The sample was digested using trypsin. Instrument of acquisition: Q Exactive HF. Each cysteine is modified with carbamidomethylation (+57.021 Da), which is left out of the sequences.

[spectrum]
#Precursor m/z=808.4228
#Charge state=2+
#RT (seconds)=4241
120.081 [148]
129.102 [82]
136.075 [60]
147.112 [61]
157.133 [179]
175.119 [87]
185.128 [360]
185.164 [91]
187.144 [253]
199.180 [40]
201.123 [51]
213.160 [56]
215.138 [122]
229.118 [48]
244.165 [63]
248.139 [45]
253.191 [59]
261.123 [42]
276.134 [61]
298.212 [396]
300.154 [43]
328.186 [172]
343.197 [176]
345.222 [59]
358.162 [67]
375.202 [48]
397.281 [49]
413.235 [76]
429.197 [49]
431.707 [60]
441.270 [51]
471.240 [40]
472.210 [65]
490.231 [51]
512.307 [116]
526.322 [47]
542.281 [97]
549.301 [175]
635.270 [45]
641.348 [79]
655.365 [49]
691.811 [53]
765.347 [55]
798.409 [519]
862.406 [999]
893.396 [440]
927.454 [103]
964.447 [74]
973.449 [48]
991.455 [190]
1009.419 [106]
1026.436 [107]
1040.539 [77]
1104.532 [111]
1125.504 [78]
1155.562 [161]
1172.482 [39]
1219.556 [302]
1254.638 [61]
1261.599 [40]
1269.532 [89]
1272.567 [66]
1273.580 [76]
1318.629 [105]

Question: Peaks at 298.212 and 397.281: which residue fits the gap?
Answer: The step is 99.069; valine (V) has residue mass 99.068 and matches it.

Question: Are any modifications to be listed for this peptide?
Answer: Yes. To be listed: oxidation on M11.

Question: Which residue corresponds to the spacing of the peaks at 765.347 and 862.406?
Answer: The match is proline (P): gap 97.059, residue mass 97.053.

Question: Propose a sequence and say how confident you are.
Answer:
* AILVDLEPGTM[Oxidation]DAVR, 0.85
* AILVDLEPGTMDSVR, 0.10

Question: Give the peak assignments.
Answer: 157.133 is a2, 175.119 is y1, 185.128 is b2, 298.212 is b3, 328.186 is internal-LVD, 345.222 is y3, 358.162 is internal-DLE, 397.281 is b4, 431.707 is y8²⁺, 441.270 is internal-ILVD, 512.307 is b5, 765.347 is y7, 798.409 is y8-CH4SO, 862.406 is y8, 927.454 is y9-CH4SO, 991.455 is y9, 1040.539 is y10-CH4SO, 1104.532 is y10, 1155.562 is y11-CH4SO, 1219.556 is y11, 1254.638 is y12-CH4SO, 1318.629 is y12

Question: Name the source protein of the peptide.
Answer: Tubulin beta chain (100114292, A0A7M7G7H9), residues 63 to 77.

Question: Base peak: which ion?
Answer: m/z 862.406 is labelled y8, which refers to the last 8 residues (PGTMDAVR), charge 1+.

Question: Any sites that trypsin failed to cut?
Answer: None.